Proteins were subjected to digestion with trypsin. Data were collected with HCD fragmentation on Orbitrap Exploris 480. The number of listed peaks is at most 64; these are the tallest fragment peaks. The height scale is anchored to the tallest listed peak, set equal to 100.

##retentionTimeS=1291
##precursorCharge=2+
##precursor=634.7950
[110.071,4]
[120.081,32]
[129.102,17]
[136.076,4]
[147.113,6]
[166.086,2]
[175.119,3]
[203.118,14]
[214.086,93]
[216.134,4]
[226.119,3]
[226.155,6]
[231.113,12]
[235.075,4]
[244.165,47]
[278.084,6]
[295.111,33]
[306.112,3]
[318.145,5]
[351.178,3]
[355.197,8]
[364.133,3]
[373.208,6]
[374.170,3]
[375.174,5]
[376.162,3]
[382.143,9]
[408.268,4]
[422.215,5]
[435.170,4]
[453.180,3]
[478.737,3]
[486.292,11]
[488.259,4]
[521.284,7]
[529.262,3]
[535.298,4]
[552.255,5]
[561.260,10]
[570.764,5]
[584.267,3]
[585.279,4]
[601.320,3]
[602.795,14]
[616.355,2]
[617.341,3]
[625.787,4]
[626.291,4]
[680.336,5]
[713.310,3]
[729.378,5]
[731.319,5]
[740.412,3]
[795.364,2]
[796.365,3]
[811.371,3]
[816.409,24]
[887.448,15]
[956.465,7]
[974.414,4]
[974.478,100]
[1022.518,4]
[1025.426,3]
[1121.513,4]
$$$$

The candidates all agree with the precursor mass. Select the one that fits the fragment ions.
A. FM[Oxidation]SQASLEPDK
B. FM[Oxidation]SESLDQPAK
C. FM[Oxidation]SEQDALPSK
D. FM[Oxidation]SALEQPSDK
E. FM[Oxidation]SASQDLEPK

Option E. Count the b and y ions that match: 8 for A, 7 for B, 7 for C, 9 for D and 15 for E.

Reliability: 0.99
What each peak is:
974.478: y9
244.165: y2
295.111: b2
120.081: immonium F
816.409: y7
129.102: y1-18
887.448: y8
602.795: parent-64(2+)
231.113: b2-64
486.292: y4
561.260: y10(2+)
382.143: b3
355.197: y3-18
956.465: y9-18
226.155: y2-18
373.208: y3
147.113: y1
729.378: y6
552.255: y10-18(2+)
318.145: b3-64
626.291: parent-18(2+) iso1
435.170: b4-18
625.787: parent-18(2+)
235.075: internal M[Oxidation]S
1121.513: y10
478.737: y9-18(2+)
601.320: y5
364.133: b3-18
306.112: internal M[Oxidation]SA
453.180: b4
1025.426: b9
529.262: y10-64(2+)